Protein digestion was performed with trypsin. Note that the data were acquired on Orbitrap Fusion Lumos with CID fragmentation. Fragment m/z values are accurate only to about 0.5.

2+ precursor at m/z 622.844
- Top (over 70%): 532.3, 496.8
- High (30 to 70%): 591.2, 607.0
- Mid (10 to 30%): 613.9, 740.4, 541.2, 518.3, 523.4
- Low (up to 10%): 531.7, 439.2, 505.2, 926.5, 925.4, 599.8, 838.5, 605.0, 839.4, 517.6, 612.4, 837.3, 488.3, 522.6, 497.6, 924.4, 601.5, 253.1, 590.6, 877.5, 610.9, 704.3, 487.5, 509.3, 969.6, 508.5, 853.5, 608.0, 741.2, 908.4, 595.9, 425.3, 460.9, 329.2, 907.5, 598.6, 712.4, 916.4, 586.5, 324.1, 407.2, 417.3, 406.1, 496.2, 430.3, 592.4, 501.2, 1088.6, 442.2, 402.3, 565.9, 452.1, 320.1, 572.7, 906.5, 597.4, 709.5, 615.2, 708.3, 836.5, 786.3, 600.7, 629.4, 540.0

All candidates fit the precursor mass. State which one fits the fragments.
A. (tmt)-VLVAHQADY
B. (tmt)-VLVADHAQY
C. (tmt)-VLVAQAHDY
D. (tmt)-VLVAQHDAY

D: (tmt)-VLVAQHDAY.

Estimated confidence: 99%
Fragment assignments: 253.1: y_2 +AY | 505.2: y_4 +HD | 704.3: y_6 +AQ | 541.2: b_3 +(tmt)-VLV | 612.4: b_4 +A | 740.4: b_5 +Q | 877.5: b_6 +H | 439.2: b_6^2 | 496.8: b_7^2 +D | 532.3: b_8^2 +A | 523.4: b_3-H2O | 613.9: precursor-H2O^2